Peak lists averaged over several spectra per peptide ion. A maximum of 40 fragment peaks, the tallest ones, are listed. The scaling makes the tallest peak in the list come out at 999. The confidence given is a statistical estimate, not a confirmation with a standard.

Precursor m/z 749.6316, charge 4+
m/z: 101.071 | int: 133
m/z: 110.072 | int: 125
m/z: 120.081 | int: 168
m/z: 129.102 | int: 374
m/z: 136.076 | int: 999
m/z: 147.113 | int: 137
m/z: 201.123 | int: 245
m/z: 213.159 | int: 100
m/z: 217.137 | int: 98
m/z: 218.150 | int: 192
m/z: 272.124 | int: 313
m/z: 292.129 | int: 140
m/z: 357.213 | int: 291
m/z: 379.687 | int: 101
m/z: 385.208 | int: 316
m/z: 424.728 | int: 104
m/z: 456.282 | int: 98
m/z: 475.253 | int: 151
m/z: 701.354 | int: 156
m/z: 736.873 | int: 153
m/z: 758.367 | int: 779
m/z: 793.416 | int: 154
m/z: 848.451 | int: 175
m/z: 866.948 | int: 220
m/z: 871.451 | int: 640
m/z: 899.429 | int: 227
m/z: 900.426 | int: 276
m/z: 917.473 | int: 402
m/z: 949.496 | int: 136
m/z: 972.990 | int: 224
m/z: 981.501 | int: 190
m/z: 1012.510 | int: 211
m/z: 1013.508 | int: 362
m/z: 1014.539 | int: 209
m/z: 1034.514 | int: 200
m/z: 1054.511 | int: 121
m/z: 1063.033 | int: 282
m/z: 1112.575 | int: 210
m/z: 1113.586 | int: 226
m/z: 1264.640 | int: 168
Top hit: KLEASNDIYQTFIAHSIDTPEKFEAK (0.99)
Modifications: none
Formula: C135H207N33O44
Explained intensity: 70%
Bonds covered: 13 of 25
Taxon: Escherichia coli
Residues whose order the peaks leave open: K1-D7, S16-D18, P20-E24
Peak identities:
- 136.076: Imm-Y
- 758.367: b7
- 871.451: b8
- 917.473: y16(2+)
- 129.102: y1-18
- 1063.033: y18(2+)
- 201.123: y2-17
- 972.990: y17-17(2+)
- 866.948: y15(2+)
- 1034.514: b9
- 218.150: y2
- 981.501: y17(2+)
- 848.451: y7
- 120.081: Imm-F
- 1264.640: y11
- 701.354: y12(2+)
- 793.416: y14(2+)
- 736.873: y13(2+)
- 475.253: y8(2+)
- 292.129: internal YQ
- 147.113: y1
- 949.496: y8
- 101.071: Imm-Q
- 110.072: Imm-H
- 1054.511: y18-17(2+)
- 424.728: y7(2+)
- 379.687: b7(2+)

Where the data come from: The sample was sourced from Escherichia coli. Ion dissociation was performed by HCD.